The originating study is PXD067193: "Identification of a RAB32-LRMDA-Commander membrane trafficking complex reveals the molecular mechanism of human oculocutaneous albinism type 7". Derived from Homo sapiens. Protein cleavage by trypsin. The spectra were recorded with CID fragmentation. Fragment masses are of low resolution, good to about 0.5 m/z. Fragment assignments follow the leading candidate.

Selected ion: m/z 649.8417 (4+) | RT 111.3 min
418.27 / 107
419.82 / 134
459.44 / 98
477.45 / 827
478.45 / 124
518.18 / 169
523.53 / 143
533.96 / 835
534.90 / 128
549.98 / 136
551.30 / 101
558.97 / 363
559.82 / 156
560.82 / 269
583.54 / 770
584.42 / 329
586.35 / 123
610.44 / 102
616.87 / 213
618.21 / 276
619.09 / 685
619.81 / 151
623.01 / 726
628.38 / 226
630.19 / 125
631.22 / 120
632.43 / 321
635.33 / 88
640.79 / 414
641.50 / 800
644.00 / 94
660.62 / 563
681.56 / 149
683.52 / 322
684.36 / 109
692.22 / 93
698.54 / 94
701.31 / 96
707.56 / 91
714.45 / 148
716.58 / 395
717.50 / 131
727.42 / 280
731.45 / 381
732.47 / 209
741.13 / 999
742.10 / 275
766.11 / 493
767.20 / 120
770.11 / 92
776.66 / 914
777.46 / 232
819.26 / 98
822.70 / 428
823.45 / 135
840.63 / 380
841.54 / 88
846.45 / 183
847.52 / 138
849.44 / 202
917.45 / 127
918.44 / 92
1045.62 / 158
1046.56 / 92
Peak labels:
  701.31 y4
  477.45 y6²⁺ +DH
  533.96 y7²⁺ +L
  583.54 y8²⁺ +V
  619.09 y9²⁺ +A
  741.13 y11²⁺ +DE
  776.66 y12²⁺ +A
  840.63 y13²⁺ +Q
  623.01 y15³⁺ +DA
  660.62 y16³⁺ +L
  418.27 b4
  618.21 b6 +SL
  731.45 b7 +L
  846.45 b8 +D
  917.45 b9 +A
  558.97 b11²⁺ +QA
  716.58 b14²⁺ +DEA
  766.11 b15²⁺ +V
  822.70 b16²⁺ +L
  586.35 y3-H2O
  683.52 y10²⁺ or y4-H2O
  1045.62 b10 or b20-H2O²⁺
  732.47 b7 isotope
  918.44 b9 isotope
Peptide: AAFQSLLDAQADEAVLDHPDLK[+229.1629]
Reliability: confident, 99%
Not ruled out: none found
Explained intensity: 60% | Bonds covered: 12 of 21 | Protein: COMM domain-containing protein 3 (COMMD3, Q9UBI1) | Residues: 31-52 | Species: Homo sapiens | Precursor neutral mass: 2595.338 Da